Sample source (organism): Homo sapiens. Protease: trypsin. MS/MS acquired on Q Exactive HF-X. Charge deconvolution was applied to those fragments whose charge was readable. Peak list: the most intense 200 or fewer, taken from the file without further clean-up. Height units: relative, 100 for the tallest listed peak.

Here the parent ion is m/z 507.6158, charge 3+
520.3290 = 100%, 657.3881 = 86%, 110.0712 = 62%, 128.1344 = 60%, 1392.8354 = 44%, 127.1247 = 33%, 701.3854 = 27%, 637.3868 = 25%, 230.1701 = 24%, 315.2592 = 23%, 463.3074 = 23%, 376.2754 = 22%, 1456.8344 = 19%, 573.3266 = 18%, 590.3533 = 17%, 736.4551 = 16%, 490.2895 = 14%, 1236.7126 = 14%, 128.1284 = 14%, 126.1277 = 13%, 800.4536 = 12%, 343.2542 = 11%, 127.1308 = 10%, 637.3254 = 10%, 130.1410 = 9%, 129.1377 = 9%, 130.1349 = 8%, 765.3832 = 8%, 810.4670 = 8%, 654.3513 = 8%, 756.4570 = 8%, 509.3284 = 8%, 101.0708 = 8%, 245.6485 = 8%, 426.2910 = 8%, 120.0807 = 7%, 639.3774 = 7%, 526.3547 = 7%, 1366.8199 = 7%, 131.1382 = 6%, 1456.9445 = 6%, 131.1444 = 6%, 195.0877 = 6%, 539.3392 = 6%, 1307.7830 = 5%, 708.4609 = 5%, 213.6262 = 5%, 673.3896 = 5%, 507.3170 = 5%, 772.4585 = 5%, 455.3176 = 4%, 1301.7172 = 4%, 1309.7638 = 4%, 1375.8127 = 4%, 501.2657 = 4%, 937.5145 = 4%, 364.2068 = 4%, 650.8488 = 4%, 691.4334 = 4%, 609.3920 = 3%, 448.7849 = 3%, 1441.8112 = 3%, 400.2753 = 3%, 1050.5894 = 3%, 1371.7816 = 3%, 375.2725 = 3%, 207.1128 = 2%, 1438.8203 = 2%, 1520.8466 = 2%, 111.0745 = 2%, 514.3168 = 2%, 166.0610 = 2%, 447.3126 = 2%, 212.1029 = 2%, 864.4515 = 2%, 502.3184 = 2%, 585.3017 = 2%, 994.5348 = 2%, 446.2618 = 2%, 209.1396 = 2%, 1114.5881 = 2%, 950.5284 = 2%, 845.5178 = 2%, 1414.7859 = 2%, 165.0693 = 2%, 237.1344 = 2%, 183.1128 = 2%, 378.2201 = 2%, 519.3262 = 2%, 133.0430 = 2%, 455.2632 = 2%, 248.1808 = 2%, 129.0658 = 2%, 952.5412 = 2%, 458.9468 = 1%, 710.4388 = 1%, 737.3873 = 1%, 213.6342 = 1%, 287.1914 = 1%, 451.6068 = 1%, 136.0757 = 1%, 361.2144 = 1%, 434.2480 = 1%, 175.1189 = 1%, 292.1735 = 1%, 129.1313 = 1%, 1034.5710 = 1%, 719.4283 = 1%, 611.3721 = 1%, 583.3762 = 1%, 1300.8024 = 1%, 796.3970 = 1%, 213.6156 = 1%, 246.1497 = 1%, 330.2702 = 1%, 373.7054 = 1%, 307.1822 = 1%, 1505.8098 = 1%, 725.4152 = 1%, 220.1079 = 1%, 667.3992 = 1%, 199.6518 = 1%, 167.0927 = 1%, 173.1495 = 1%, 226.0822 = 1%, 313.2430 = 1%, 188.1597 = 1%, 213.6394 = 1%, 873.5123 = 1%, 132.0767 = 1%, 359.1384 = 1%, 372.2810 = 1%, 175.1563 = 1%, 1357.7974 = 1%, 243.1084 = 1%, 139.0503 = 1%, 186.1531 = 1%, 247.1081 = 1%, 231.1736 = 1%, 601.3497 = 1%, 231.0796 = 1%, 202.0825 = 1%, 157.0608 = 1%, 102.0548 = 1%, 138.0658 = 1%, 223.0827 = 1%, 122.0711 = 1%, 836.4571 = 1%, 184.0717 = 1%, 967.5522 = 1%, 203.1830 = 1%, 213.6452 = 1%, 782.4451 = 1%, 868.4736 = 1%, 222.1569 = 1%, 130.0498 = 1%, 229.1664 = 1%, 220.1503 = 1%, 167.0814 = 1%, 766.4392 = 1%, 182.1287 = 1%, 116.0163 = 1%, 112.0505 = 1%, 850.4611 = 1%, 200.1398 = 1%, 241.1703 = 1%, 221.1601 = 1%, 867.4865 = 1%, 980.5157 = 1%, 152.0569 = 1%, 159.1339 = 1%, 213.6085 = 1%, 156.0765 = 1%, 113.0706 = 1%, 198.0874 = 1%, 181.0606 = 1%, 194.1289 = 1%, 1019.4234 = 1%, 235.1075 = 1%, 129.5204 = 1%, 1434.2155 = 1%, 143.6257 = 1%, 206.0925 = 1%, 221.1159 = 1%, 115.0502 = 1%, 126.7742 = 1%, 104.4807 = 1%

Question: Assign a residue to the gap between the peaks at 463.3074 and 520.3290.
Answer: The two peaks differ by 57.0216; this matches glycine (G), residue mass 57.0215.

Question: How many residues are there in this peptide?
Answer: Its length is 9 residues.

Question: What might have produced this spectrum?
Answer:
#1 [TMT6plex]-IM[Oxidation]M[Oxidation]QVHGSK[TMT6plex], probability 99%

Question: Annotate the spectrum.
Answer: immonium Q 101.07; immonium H 110.07; immonium H isotope 111.07; reporter 126.13; reporter 127.12; reporter 127.13; reporter 128.13; reporter 128.13; reporter 129.13; reporter 129.14; reporter 130.13; reporter 130.14; reporter 131.14; reporter 131.14; HG-CO internal 167.09; HG internal 195.09; VH-CO internal 209.14; cleaved tag 230.17; cleaved tag isotope 231.17; VH internal 237.13; a1+ 315.26; b1+ 343.25; y1+ 376.28; b2-CH4SO+ 426.29; y6-NH3++ 434.25; y2+ 463.31; b2+ 490.29; y3-H2O+ 502.32; y3+ 520.33; b3-CH4SO+ 573.33; b3+ 637.33; y4-H2O+ 639.38; y4+ 657.39; b4-CH4SO+ 701.39; a4+ 737.39; y5+ 756.46; b4+ 765.38; b5-CH4SO+ 800.45; a5+ 836.46; b5+ 864.45; y6-NH3+ 867.49; b6-CH4SO+ 937.51; y7-CH4SO+ 967.55; b7-CH4SO+ 994.53; y8-CH4SO+ 1114.59

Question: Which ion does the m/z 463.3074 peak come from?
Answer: Ion: y2+. m/z: 463.3074. Corresponds to the last 2 residues (SK), charge 1+.

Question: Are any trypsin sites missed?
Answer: Missed cleavages: none.

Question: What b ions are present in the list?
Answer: b1, b2, b3, b4 and b5.